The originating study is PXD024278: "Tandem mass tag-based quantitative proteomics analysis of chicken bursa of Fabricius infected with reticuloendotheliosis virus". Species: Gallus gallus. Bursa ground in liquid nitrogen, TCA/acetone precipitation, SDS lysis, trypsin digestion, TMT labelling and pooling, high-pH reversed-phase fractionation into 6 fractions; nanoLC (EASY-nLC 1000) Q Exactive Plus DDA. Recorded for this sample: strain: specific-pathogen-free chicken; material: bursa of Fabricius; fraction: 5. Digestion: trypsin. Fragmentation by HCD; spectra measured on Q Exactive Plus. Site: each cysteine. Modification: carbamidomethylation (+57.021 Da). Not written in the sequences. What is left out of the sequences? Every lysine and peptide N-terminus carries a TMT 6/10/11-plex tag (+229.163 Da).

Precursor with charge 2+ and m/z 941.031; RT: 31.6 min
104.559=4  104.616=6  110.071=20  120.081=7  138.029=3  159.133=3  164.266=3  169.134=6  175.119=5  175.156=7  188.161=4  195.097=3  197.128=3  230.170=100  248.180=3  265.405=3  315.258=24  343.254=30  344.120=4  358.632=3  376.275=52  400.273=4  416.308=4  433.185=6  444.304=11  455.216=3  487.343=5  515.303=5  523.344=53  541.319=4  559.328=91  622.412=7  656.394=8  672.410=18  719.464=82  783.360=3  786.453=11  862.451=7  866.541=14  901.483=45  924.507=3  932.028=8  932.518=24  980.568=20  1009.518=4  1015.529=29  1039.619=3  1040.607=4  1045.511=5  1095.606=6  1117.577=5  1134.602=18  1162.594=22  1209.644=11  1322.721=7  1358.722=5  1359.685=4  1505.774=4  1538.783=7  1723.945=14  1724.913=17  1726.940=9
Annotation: 376.275 y1 +K | 523.344 y2 +F | 622.412 y3 +V | 719.464 y4 +P | 866.541 y5 +F | 980.568 y6 +N | 1095.606 y7 +D | 1209.644 y8 +N | 1322.721 y9 +I | 1538.783 y11 +TD | 343.254 b1 +L | 444.304 b2 +T | 559.328 b3 +D | 672.410 b4 +I | 786.453 b5 +N | 901.483 b6 +D | 1015.529 b7 +N | 1162.594 b8 +F | 1358.722 b10 +PV | 1505.774 b11 +F | 541.319 b3-18 | 315.258 a1 | 416.308 a2 | 1134.602 a8 | 932.028 precursor-18^2+ | 932.518 precursor-17^2+ | 169.134 int(PV-28) | 197.128 int(PV) | 344.120 int(NDN) | 120.081 imm(F) | 230.170 intact tag
Matches:
#1 LTDINDNFPVFK: 0.99
Modifications: only the fixed ones
Backbone bonds with an ion: 11 of 11
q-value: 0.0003
Protein: Cadherin-5 (CDH5, Q8AYD0)
Position in protein: 241-252
Neutral mass: 1880.047 Da
Order not shown by the fragments: none